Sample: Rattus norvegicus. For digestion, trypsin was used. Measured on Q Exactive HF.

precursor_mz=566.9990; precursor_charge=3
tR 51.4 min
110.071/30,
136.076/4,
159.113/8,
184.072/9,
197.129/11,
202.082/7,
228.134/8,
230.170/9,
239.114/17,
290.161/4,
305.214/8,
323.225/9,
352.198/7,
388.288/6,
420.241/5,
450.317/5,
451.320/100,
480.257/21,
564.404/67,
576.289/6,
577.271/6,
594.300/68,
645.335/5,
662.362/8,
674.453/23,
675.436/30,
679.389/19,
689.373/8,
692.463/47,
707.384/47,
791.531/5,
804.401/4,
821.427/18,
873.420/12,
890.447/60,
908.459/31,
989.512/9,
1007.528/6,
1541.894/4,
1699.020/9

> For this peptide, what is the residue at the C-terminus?
Lysine (K)

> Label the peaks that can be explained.
451.320,y1
564.404,y2
692.463,y3
791.531,y4
239.114,b2
352.198,b3
480.257,b4
594.300,b5
707.384,b6
821.427,b7
908.459,b8
1007.528,b9
674.453,y3-H2O
675.436,y3-NH3
576.289,b5-H2O
577.271,b5-NH3
689.373,b6-H2O
804.401,b7-NH3
890.447,b8-H2O
989.512,b9-H2O
679.389,a6
184.072,internal NS-H2O
202.082,internal NS
228.134,internal NI
110.071,imm H
305.214,intact tag

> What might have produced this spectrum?
HTLQNINSVQLK[+304.2071]
Confidence in the match: confident

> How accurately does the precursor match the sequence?
Against the calculated m/z of 566.9989, the error is +0.2 ppm.

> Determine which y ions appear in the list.
y1, y2, y3 and y4.

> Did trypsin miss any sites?
No.

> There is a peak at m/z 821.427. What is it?
At m/z 821.427: b7, corresponding to the first 7 residues (HTLQNIN), charge 1+.